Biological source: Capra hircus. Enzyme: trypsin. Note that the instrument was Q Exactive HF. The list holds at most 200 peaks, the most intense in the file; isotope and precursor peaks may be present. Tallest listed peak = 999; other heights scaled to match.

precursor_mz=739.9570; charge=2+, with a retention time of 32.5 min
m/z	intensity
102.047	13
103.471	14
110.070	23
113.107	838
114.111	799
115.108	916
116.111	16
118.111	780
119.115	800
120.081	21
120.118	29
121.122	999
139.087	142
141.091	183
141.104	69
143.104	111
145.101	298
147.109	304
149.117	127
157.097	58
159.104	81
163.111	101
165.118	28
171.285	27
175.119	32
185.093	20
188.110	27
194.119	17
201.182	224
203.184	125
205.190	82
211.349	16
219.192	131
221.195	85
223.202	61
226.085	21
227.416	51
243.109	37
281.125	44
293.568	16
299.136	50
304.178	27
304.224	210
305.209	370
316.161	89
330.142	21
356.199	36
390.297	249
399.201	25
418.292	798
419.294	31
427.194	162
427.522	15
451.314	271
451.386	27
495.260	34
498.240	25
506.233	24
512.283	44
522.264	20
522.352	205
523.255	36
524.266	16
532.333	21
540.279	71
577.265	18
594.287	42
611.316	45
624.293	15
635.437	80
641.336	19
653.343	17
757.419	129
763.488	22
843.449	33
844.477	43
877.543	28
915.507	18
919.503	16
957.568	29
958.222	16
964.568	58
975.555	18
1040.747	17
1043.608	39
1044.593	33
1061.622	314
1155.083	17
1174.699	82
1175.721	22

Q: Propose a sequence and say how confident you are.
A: (itraq8)-IPSNQLAK(itraq8)
Match probability: 99%

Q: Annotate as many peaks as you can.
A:
  451.314 y1
  522.352 y2
  635.437 y3
  763.488 y4
  877.543 y5
  964.568 y6
  1061.622 y7
  418.292 b1
  844.477 b5
  957.568 b6
  1043.608 y7-H2O
  1044.593 y7-NH3
  390.297 a1
  330.142 int. SNQ
  427.194 int. PSNQ
  611.316 int. PSNQLA
  305.209 whole tag
  113.107 tag reporter
  114.111 tag reporter
  115.108 tag reporter
  116.111 tag reporter
  118.111 tag reporter
  119.115 tag reporter
  120.118 tag reporter
  121.122 tag reporter
  419.294 b1 13C

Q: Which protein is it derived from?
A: Myoferlin (MYOF, A0A452EYE1), residues 653 to 660.

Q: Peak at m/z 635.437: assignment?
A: Assignment for m/z 635.437: y3, i.e. the last 3 residues (LAK), charge 1+.